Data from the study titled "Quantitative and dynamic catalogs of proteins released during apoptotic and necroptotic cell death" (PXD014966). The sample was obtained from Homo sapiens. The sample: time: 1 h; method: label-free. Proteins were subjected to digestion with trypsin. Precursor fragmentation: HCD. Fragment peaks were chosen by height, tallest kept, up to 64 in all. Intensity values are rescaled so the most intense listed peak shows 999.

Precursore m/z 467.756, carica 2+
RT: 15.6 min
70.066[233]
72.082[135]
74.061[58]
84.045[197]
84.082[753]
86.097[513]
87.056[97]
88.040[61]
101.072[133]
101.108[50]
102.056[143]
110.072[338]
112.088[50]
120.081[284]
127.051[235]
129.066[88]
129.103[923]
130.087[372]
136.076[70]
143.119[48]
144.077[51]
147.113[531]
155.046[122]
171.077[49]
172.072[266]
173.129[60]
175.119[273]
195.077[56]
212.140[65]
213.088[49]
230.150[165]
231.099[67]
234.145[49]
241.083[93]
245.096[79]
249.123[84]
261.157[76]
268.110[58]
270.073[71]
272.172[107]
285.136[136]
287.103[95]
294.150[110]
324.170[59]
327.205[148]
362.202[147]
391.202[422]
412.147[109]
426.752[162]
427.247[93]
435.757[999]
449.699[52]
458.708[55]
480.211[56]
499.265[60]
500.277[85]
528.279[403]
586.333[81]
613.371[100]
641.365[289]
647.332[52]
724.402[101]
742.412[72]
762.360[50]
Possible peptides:
* RLEEIM(+15.99)K 40%
* RIEEIM(+15.99)K 40%
* RLEELM(+15.99)K 15%
Mass alone cannot separate the I and L versions.
Peak identities under the best match: y1 = 147.11, y2 = 294.15, b4 = 528.28, b5 = 641.37, y1-H2O = 129.10, y1-NH3 = 130.09, y2-CH4SO = 230.15, b6-CH4SO = 724.40, a5 = 613.37, precursor-CH4SO^2+ = 435.76, imm E-H2O = 84.05, imm K-NH3 = 84.08, imm L/I = 86.10, imm K = 101.11, imm E = 102.06, imm R-NH3 = 112.09